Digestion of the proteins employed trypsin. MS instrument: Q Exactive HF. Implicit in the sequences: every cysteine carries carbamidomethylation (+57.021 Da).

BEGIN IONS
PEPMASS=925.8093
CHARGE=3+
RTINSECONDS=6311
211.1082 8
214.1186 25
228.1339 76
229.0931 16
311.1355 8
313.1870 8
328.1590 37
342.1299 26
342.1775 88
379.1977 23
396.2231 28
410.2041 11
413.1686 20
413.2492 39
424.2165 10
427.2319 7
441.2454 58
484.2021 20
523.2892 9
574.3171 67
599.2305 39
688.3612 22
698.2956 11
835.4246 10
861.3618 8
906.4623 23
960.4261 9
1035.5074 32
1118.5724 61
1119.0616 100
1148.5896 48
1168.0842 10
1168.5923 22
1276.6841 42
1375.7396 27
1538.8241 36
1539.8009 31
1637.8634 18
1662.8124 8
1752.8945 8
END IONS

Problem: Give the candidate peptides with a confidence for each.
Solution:
#1 LNNVVPEDAADVYVKLEAFNPGSSVK (firm)

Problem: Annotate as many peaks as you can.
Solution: y6 574.3171, y7 688.3612, y8 835.4246, y9 906.4623, y10 1035.5074, y11 1148.5896, y12 1276.6841, y13 1375.7396, y14 1538.8241, y15 1637.8634, y16 1752.8945, y21^2+ 1118.5724, y22^2+ 1168.0842, b2 228.1339, b3 342.1775, b4 441.2454, b2-NH3 211.1082, b4-NH3 424.2165, b5-NH3 523.2892, a4 413.2492, int NV 214.1186, int NN 229.0931, int NVV 313.1870, int NNV 328.1590, int PED 342.1299, int PEDAA 484.2021, int PEDAAD 599.2305, y22^2+ 13C 1168.5923

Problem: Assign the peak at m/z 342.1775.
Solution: That peak, m/z 342.1775, is b3: the first 3 residues (LNN), charge 1+.